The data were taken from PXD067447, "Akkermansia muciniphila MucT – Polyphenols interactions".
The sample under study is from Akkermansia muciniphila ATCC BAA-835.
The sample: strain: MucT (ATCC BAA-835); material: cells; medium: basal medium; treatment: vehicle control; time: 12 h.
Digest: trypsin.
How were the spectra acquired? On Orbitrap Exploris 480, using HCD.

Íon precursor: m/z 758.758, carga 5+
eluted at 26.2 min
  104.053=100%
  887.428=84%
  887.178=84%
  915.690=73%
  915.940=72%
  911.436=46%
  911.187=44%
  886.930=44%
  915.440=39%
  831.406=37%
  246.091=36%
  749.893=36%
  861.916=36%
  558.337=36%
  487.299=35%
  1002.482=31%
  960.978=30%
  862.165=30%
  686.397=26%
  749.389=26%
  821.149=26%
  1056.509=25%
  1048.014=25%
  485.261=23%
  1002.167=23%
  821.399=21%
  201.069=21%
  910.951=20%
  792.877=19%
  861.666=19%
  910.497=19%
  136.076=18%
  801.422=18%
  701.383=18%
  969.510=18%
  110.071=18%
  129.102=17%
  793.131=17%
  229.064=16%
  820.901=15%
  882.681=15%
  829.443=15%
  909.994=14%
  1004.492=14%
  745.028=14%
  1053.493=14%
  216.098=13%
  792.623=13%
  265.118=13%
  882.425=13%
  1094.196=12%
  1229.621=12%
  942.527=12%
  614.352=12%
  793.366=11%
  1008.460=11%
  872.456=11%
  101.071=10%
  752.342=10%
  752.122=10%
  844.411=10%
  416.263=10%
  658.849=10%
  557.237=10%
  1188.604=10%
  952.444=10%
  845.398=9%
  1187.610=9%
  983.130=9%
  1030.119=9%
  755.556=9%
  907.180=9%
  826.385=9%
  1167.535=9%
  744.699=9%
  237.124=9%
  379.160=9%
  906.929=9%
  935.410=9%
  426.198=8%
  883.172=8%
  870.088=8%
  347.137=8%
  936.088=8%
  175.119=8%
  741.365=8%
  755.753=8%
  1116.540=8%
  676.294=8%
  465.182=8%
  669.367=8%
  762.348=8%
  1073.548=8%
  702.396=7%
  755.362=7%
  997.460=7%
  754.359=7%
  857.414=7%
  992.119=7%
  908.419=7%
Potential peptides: {"MNTYIYGPKDDPYHSSPHWRDPYPADQAAQIR": "99%"}
Modifications: none; Calculated mass: 3788.7430 Da; Explained intensity: 33%; Backbone bonds with an ion: 19 of 31; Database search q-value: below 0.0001; Source protein: Hyalurononglucosaminidase (Amuc_0052, B2ULA9); Residues: 156-187; Precursor neutral mass: 3788.754 Da; Stretches of unproven order: M1-N2, Y6-G7, P8-D11, P12-Y13, P17-D21, P22-Y23, Q30-I31
Assignments: 101.07: imm Q, 104.05: imm M, 110.07: imm H, 136.08: imm Y, 175.12: y1+, 229.06: b2-NH3+, 246.09: b2+, 347.14: b3+, 379.16: internal-NTY, 416.26: y3+, 485.26: y9++, 487.30: y4+, 558.34: y5+, 669.37: y6-NH3+, 686.40: y6+, 744.70: y19+++, 745.03: y19+++ isotope, 755.36: precursor-NH3^5, 755.56: precursor-NH3^5 isotope, 755.75: precursor-NH3^5 2nd isotope, 801.42: y7+, 831.41: y21+++, 872.46: y8+, 935.41: b16++, 960.98: y16++, 969.51: y9+, 983.13: y25+++, 1004.49: y17++, 1048.01: y18++, 1056.51: y27+++, 1094.20: y28+++, 1116.54: y19++, 1229.62: y11+